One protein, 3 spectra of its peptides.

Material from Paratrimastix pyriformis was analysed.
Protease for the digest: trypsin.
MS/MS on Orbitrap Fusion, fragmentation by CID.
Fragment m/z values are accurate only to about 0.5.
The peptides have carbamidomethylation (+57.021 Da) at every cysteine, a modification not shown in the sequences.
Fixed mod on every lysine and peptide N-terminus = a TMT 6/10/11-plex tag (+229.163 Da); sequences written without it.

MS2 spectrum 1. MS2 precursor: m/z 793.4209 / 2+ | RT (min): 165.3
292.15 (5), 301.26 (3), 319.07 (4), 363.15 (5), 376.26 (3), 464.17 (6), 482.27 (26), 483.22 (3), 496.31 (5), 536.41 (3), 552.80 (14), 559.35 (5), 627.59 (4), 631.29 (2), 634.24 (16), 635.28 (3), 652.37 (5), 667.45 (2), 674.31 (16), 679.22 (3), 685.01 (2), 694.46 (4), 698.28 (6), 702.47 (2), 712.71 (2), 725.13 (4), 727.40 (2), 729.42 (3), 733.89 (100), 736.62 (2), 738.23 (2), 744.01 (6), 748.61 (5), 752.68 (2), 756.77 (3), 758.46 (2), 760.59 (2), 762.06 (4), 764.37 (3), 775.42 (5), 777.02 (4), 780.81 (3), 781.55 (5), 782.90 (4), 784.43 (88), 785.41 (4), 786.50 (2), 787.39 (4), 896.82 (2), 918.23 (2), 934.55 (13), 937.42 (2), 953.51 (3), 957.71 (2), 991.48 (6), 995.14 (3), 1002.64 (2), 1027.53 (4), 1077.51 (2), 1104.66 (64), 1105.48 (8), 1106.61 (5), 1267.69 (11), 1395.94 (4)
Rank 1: DTIDIFGIYQAT - 99%
Marked peaks: 784.43 is precursor-H2O++, 1104.66 is b8, 482.27 is y4, 634.24 is y6-H2O, 674.31 is b4, 934.55 is b6, 1267.69 is b9, 1105.48 is b8 M+1, 464.17 is y4-H2O, 991.48 is b7, 652.37 is y6, 559.35 is b3, 319.07 is y3, 1027.53 is y9, 787.39 is b5, 301.26 is y3-H2O, 483.22 is y4 M+1

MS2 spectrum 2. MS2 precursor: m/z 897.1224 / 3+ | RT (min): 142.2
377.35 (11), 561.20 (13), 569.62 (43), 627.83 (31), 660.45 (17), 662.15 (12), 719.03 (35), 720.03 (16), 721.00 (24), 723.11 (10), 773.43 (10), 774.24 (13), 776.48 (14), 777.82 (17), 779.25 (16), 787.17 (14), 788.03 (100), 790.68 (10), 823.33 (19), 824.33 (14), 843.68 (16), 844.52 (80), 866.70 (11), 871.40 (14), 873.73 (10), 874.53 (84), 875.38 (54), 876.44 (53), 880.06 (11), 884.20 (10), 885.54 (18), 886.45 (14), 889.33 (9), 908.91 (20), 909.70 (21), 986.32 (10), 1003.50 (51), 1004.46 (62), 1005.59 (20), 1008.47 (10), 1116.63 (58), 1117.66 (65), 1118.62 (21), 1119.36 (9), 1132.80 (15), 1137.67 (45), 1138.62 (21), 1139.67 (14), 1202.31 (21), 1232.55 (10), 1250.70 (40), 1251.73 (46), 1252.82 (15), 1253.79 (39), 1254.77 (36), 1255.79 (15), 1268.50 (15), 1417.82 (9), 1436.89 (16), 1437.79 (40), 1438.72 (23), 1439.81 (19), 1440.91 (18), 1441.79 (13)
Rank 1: SITEYANEIWHLEPSECILR - 99%
Marked peaks: 874.53 is y7, 1116.63 is y9, 875.38 is y7 M+1, 1003.50 is y8, 1137.67 is b8, 1250.70 is b9, 1253.79 is y10, 1254.77 is y10 M+1, 719.03 is b10++, 1138.62 is b8 M+1, 660.45 is b4, 1436.89 is b10, 1008.47 is b7

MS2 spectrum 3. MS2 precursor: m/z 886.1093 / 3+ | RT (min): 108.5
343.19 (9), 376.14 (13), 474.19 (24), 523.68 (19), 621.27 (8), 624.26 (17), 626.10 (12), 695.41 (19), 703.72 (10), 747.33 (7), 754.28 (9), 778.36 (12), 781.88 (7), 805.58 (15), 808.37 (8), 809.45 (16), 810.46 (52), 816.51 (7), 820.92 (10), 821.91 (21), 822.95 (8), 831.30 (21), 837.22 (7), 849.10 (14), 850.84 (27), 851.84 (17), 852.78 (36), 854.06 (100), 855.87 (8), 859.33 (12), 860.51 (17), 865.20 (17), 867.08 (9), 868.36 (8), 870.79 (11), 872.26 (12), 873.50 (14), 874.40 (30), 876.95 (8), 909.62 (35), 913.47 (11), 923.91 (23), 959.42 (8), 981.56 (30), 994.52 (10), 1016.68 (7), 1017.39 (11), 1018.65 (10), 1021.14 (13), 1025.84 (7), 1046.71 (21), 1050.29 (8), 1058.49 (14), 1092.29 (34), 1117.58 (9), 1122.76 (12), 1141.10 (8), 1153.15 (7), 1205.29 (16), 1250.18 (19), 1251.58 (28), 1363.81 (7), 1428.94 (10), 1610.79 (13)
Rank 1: EDFPLYQECQAHVDATFK - 99%
Marked peaks: 810.46 is y5, 909.62 is y6, 1092.29 is y16++, 981.56 is b14++, 874.40 is b12++, 1251.58 is b8, 474.19 is b2, 923.91 is b13++, 1046.71 is y7, 831.30 is b5, 695.41 is y4, 624.26 is y3, 1058.49 is b16-H2O++, 1610.79 is b11, 376.14 is y1, 913.47 is y13++, 1017.39 is b15++, 1018.65 is y15++, 994.52 is b6, 703.72 is y10++, 1117.58 is y8, 621.27 is b3

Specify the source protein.
Alpha-1,4 glucan phosphorylase (PAPYR_3115, A0ABQ8UUU0).

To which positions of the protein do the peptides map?
DTIDIFGIYQAT (98-109), EDFPLYQECQAHVDATFK (814-831), SITEYANEIWHLEPSECILR (855-874).

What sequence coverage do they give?
Sequence coverage: 50/891 residues, 6%.